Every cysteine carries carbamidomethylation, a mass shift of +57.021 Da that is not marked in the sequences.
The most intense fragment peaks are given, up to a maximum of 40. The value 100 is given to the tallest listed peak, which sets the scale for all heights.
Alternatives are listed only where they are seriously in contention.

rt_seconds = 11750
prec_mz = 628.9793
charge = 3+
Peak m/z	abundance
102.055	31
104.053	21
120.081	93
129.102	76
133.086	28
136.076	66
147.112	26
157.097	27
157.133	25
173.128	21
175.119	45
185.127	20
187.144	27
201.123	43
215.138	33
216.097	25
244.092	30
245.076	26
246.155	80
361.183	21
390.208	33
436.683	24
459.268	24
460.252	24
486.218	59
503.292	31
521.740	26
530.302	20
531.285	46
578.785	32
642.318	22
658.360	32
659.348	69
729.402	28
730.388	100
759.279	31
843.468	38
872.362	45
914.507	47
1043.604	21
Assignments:
102.055	imm(E)
157.133	int. AL-CO
175.119	y1
185.127	int. AL
216.097	a2
244.092	b2
245.076	int. ED
246.155	y2
361.183	y3
460.252	y4
531.285	y5
642.318	y6-NH3
659.348	y6
730.388	y7
759.279	b7
843.468	y8
872.362	b8
914.507	y9
Peptide call: NEEDAAELVALAQAVN[+0.9840]AR 0.99
Modified residues: deamidation on N16
Monoisotopic mass: 1883.9225 Da
Matched intensity: 48%
Protein's organism: Homo sapiens
Neutral mass: 1883.916 Da
Residues the ladder does not order: N1-E2, E3-E7

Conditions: Biological source: Homo sapiens. Recorded for this sample: material: colorectal tissue, microdissected cells (FFPE); clinical group: adenoma. The proteins had been digested by trypsin. Tandem mass spectra were obtained by HCD.